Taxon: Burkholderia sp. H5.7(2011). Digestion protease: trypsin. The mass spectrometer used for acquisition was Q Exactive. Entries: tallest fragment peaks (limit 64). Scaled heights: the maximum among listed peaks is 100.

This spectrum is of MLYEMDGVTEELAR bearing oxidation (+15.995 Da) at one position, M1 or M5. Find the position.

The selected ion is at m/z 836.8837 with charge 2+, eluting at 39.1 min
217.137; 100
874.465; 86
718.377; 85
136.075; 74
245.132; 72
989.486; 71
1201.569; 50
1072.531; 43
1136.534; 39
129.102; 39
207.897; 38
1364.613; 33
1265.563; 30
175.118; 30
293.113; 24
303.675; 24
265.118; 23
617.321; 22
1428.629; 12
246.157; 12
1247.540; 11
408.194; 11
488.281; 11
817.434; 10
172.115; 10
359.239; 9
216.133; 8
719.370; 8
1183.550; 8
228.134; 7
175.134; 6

ion(s): b2+ at 245.132, y10+ at 1136.534 and y11+ at 1265.563 | fits: M5 | does not fit: M1. The modified site is M5, giving MLYEM(ox)DGVTEELAR.

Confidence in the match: near certain
Explained peaks:
175.12 y1+ +R
246.16 y2+ +A
359.24 y3+ +L
488.28 y4+ +E
617.32 y5+ +E
718.38 y6+ +T
817.43 y7+ +V
874.47 y8+ +G
989.49 y9+ +D
1136.53 y10+ +M(ox)
1265.56 y11+ +E
1428.63 y12+ +Y
245.13 b2+ +ML
408.19 b3+ +Y
1072.53 y10-CH4SO+
1201.57 y11-CH4SO+
1247.54 y11-H2O+
217.14 a2+
265.12 internal YE-CO
293.11 internal YE
136.08 immonium Y